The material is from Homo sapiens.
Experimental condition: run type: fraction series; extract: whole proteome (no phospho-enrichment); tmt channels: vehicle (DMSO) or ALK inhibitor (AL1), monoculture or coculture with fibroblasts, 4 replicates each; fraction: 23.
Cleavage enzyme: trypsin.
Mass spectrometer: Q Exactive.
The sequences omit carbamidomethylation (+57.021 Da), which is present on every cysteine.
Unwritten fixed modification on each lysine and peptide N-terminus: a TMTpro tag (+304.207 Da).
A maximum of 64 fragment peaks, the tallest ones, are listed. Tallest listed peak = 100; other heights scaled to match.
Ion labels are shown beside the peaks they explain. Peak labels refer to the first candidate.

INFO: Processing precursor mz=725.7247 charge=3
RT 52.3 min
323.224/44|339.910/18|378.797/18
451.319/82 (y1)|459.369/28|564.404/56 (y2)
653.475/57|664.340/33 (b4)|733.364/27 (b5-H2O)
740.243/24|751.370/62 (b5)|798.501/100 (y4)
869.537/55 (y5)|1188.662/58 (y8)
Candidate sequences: {"GACASHVSTMASFLK": "99%"}
Molecular formula: C82[13C]14H157N21[15N]4O27S2
Precursor mass error: +2.3 ppm
Matched intensity: 72%
Cleavages seen: 7 of 14
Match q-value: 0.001
Protein: Drebrin-like protein (DBNL, Q9UJU6)
Protein's organism: Homo sapiens
Observed mass: 2174.152 Da